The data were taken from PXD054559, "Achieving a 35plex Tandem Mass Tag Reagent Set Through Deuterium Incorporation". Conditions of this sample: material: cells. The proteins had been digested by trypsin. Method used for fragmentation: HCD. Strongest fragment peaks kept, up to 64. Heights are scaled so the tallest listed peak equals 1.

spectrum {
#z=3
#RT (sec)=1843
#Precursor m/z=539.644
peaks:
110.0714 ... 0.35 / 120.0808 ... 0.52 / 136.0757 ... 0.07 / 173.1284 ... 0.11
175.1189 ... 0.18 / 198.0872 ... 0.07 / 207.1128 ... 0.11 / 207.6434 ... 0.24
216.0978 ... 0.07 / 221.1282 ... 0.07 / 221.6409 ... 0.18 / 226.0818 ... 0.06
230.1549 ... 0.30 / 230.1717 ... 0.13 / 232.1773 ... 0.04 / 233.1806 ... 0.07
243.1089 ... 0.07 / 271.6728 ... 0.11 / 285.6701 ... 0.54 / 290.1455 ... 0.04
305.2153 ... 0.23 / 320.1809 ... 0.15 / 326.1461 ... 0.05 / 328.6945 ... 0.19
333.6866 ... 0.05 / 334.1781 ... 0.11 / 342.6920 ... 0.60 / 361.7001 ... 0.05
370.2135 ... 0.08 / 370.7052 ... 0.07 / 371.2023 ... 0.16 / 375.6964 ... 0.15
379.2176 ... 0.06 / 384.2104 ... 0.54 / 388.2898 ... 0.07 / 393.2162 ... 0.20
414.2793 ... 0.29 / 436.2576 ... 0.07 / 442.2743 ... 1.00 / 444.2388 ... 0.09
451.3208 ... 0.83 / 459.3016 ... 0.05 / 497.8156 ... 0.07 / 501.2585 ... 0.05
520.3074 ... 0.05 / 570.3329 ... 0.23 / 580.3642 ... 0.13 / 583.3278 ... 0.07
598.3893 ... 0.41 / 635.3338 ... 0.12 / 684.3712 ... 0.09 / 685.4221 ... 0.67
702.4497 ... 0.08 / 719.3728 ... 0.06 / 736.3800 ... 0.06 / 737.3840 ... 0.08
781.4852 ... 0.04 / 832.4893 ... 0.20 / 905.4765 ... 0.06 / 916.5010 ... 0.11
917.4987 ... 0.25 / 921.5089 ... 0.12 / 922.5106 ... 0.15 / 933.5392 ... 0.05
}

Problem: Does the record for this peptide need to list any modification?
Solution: Yes, list a TMTpro tag on the N-terminus and a TMTpro tag on K8.

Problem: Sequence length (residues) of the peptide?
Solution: It contains 8 residues.

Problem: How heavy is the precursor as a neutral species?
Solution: 1615.910 Da, where the mass equals 3 times (m/z − 1.00728).

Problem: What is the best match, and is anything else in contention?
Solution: (tmtpro)-HQNTFSFK(tmtpro)
Confidence: probable, 90%
Other possibilities: none in contention

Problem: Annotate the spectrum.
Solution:
110.0714,immonium H
120.0808,immonium F
198.0872,int. NT-H2O
216.0978,int. NT
221.6409,b1++
243.1089,int. QN
285.6701,b2++
305.2153,cleaved tag
333.6866,b3-H2O++
334.1781,b3-NH3++
342.6920,b3++
384.2104,b4-H2O++
393.2162,b4++
414.2793,a1
442.2743,b1
451.3208,y1
501.2585,b6-H2O++
570.3329,b2
598.3893,y2
684.3712,b3
685.4221,y3
832.4893,y4
933.5392,y5

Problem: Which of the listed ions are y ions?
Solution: y1, y2, y3, y4 and y5.

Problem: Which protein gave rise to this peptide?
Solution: Uncharacterized protein C9orf85 (C9orf85, Q96MD7), residues 16 to 23.

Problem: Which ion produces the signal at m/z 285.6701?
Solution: m/z 285.6701 corresponds to b2++, i.e. the first 2 residues (HQ), charge 2+.

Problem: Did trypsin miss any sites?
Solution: None present.